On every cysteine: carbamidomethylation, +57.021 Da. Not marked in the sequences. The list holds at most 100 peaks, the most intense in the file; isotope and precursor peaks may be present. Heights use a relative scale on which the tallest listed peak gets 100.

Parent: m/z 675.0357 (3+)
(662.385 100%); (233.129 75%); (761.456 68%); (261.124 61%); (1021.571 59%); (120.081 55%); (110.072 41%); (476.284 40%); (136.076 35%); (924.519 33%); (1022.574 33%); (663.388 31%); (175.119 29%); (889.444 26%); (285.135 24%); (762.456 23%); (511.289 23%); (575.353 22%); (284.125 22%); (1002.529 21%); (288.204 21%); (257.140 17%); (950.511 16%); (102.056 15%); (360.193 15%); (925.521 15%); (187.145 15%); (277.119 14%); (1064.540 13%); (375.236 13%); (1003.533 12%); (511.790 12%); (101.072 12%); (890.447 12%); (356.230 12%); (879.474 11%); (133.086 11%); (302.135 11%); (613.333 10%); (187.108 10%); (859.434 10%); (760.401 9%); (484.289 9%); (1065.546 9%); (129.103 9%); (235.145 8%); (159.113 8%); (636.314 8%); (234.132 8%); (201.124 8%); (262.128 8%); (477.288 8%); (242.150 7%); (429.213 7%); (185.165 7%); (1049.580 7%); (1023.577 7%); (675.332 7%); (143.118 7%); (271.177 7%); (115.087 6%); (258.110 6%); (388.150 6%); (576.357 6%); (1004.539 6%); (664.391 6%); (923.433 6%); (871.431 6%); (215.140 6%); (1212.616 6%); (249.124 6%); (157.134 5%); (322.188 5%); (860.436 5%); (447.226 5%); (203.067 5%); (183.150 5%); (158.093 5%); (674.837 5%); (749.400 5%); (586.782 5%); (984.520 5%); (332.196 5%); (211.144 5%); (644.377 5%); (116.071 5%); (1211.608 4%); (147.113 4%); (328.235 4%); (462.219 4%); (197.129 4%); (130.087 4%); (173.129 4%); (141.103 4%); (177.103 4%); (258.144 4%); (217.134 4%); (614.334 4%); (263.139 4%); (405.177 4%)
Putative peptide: K[GG]LQEFELPYVSVTSLR - 99%
Chemical formula: C92H147N23O28; Precursor error: +3.3 ppm; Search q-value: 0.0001; Order not fixed by the main ion series: K1-L2
Ion assignments:
y1	175.119
y2	288.204
y3	375.236
y4	476.284
y5	575.353
y6	662.385
y7	761.456
y8	924.519
y9	1021.571
y9^2	511.289
b2	356.230
b3	484.289
b4	613.333
b5	760.401
b6	889.444
b7	1002.529
y1-NH3	158.093
y2-NH3	271.177
y6-H2O	644.377
b6-H2O	871.431
b7-H2O	984.520
a2	328.235
int. VS-CO	159.113
int. VT-CO	173.129
int. LP-CO	183.150
int. VS	187.108
int. VT	201.124
int. LP	211.144
int. PY-CO	233.129
int. YV-CO	235.145
int. LQ	242.150
int. EF-CO	249.124
int. QE	258.110
int. PY	261.124
int. YV	263.139
int. EF	277.119
int. PYV	360.193
int. QEF	405.177
int. PYVS	447.226
imm Q	101.072
imm E	102.056
imm F	120.081
imm Y	136.076
int. PY-CO M+1	234.132
int. PY M+1	262.128
y4 M+1	477.288
y9^2 M+1	511.790
y5 M+1	576.357
b4 M+1	614.334
y6 M+1	663.388
y6 M+2	664.391
y7 M+1	762.456
b6 M+1	890.447
y8 M+1	925.521
b7 M+1	1003.533
b7 M+2	1004.539
y9 M+1	1022.574
y9 M+2	1023.577

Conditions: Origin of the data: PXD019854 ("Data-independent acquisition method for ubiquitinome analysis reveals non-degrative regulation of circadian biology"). Biological source: Homo sapiens. Lysis in SDC buffer, reduction/alkylation, trypsin/LysC digestion; basic reversed-phase fractionation into 96 fractions concatenated into pools; K-ε-GG antibody diGly enrichment; nanoLC (50 cm C18) on Q Exactive HF-X, DDA Top12 HCD for library. Experimental condition: strain: U2OS; material: cells; treatment: MG132 (proteasome inhibitor); dose: 10 µM; time: 4 h; medium: DMEM with 10% fetal bovine serum; extract: diGly (K-ε-GG) antibody enrichment; fraction: pool P2. Protein digestion was performed with trypsin. The fragmentation method was HCD.